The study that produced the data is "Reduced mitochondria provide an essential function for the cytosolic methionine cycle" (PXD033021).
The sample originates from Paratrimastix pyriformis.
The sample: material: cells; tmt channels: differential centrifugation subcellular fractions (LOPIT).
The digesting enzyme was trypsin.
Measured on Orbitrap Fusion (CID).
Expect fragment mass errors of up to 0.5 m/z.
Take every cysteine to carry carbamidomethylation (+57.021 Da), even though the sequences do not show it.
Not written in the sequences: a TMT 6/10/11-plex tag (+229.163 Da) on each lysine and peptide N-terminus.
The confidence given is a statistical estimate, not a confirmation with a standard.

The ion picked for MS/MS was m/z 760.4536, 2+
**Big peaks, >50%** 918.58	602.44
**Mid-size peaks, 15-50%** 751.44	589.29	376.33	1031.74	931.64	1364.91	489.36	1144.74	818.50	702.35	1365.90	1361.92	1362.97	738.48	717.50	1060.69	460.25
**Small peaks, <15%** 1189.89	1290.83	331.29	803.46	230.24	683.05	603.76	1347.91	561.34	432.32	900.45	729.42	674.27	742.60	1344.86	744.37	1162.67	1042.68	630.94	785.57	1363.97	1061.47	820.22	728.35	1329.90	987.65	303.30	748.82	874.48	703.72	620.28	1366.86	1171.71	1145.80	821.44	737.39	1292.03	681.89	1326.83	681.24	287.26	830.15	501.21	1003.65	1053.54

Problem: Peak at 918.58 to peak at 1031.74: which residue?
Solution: The separation is 113.16, consistent with leucine or isoleucine (L/I) at residue mass 113.08.

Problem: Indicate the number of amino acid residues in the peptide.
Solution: 9 residues long.

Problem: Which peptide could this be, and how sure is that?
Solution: TEELTDILK, 0.99

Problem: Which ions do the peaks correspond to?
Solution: a1 (303.30), b1 (331.29), y1 (376.33), a2 (432.32), b2 (460.25), y2 (489.36), a3 (561.34), b3 (589.29), y3 (602.44), b4 (702.35), y4 (717.50), precursor-H2O++ (751.44), b5-H2O (785.57), b5 (803.46), y5 (818.50), b6-H2O (900.45), b6 (918.58), y6 (931.64), b7 (1031.74), y7-H2O (1042.68), y7 (1060.69), b8 (1144.74), b8 M+1 (1145.80), y8-H2O (1171.71), y8 (1189.89)

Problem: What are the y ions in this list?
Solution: y1, y2, y3, y4, y5, y6, y7 and y8.

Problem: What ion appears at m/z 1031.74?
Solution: The signal at m/z 1031.74 corresponds to b7, namely the first 7 residues (TEELTDI), charge 1+.